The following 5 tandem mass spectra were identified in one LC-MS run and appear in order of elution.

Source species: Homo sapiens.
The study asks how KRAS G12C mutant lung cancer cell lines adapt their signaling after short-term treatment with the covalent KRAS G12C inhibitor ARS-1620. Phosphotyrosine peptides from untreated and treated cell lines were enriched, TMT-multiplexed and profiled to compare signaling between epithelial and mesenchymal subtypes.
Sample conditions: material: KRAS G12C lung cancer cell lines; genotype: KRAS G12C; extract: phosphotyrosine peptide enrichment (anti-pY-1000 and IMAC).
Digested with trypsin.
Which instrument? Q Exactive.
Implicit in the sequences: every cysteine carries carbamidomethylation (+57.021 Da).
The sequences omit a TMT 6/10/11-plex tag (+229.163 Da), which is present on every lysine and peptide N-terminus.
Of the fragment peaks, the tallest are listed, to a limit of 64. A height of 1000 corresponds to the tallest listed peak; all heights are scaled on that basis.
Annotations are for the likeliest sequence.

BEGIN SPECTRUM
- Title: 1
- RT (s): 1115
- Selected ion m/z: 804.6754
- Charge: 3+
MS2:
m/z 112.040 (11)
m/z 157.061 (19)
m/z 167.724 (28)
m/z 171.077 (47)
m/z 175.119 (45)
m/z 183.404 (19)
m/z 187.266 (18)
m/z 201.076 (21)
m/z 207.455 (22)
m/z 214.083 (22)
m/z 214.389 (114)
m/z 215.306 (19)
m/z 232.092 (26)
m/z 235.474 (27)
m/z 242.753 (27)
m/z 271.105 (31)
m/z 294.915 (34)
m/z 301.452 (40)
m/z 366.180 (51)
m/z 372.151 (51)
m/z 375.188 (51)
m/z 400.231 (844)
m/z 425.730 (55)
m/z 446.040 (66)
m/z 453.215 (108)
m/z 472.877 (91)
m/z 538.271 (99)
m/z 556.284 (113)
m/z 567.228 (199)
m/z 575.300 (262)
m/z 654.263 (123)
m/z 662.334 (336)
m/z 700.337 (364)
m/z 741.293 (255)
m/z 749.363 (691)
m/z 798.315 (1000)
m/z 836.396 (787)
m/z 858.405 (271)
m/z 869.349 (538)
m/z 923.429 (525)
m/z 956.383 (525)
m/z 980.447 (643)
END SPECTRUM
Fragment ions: y1 +R at 175.119; y4 +PGA at 400.231; y5 +S[+79.9663] at 567.228; y6 +S at 654.263; y7 +S at 741.293; y8 +G at 798.315; y9 +A at 869.349; y10 +S at 956.383; b4 at 575.300; b5 +S at 662.334; b6 +S at 749.363; b7 +S at 836.396; b8 +S at 923.429; b9 +G at 980.447; y6-H3PO4 at 556.284; y8-H3PO4 at 700.337; y10-H3PO4 at 858.405; SSG-H2O internal at 214.083; SSG internal at 232.092
Candidate: SSGNSSSSGSGSGSTSAGSSS[+79.9663]PGAR
ID confidence: 95%
Observed mass: 2411.004 Da

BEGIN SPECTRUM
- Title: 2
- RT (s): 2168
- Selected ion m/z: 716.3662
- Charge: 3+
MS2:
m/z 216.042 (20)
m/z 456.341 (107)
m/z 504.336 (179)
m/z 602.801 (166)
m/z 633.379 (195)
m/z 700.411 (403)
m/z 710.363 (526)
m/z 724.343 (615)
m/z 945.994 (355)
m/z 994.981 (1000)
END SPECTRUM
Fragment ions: y3 +GAK at 504.336; y4 +E at 633.379; y8^2+ at 602.801; y10^2+ +NE at 724.343; b2 +LI at 456.341; b4 +ED at 700.411; p-H2O^3+ at 710.363; immonium Y(ph) at 216.042
Candidate: LIEDNEY[+79.9663]TAREGAK
ID confidence: 85%
Next best: LIEDNEYT[+79.9663]AREGAK (confidence 5%)
Too few site-determining ions to place the modification firmly.
Observed mass: 2146.077 Da

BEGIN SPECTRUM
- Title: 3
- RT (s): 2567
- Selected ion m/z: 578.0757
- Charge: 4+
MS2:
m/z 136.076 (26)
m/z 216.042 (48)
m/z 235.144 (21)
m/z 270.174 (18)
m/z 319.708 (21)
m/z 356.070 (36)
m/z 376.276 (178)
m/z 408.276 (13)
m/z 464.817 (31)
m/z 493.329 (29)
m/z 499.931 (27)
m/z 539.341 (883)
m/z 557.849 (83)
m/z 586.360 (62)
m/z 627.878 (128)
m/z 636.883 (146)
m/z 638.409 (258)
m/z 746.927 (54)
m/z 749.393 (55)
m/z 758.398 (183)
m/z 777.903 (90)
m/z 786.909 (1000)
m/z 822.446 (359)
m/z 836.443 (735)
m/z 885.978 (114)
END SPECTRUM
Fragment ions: y1 +K at 376.276; y2 +Y at 539.341; y2^2+ at 270.174; y3 +V at 638.409; y3^2+ at 319.708; b3^2+ +VEK at 408.276; b4^2+ +I at 464.817; b5^2+ +G at 493.329; b6^2+ +E at 557.849; b7^2+ +G at 586.360; b8^2+ +T at 636.883; b9^2+ +Y[+79.9663] at 758.398; b10^2+ +G at 786.909; b11^2+ +V at 836.443; b12^2+ +V at 885.978; b8-H2O^2+ at 627.878; b9-H2O^2+ at 749.393; b10-H2O^2+ at 777.903; immonium Y at 136.076; immonium Y(ph) at 216.042
Candidate: VEKIGEGTY[+79.9663]GVVYK
ID confidence: 98%
Observed mass: 2308.274 Da

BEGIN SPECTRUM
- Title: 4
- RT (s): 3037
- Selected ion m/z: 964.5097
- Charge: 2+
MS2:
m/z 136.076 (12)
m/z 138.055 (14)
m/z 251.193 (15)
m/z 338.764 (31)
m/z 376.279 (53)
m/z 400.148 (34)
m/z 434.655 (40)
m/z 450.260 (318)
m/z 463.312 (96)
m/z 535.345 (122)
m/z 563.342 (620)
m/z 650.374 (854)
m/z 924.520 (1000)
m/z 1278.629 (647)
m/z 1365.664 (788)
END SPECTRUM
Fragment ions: y1 +K at 376.279; y2 +S at 463.312; y8 at 1278.629; y9 +S at 1365.664; b2 +GY at 450.260; b3 +I at 563.342; b4 +S at 650.374; a3 at 535.345; immonium Y at 136.076
Candidate: GYISPY[+79.9663]FINTSK
ID confidence: 85%
Next best: something unlisted (confidence 15%)
Observed mass: 1927.005 Da

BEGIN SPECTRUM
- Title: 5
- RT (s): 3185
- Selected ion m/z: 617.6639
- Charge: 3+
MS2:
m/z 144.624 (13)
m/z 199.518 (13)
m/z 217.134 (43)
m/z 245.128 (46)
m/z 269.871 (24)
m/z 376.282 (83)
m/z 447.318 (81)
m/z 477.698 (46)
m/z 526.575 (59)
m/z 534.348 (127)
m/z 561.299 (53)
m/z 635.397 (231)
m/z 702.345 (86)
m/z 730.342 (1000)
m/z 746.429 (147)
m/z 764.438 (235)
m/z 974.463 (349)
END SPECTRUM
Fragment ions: y1 +K at 376.282; y2 +A at 447.318; y3 +S at 534.348; y4 +T at 635.397; y5 +E at 764.438; b4 at 730.342; b6 +PF at 974.463; y5-H2O at 746.429; a4 at 702.345; PF-CO internal at 217.134; PF internal at 245.128
Candidate: SY[+79.9663]GIPFIETSAK
ID confidence: 99%
Observed mass: 1849.970 Da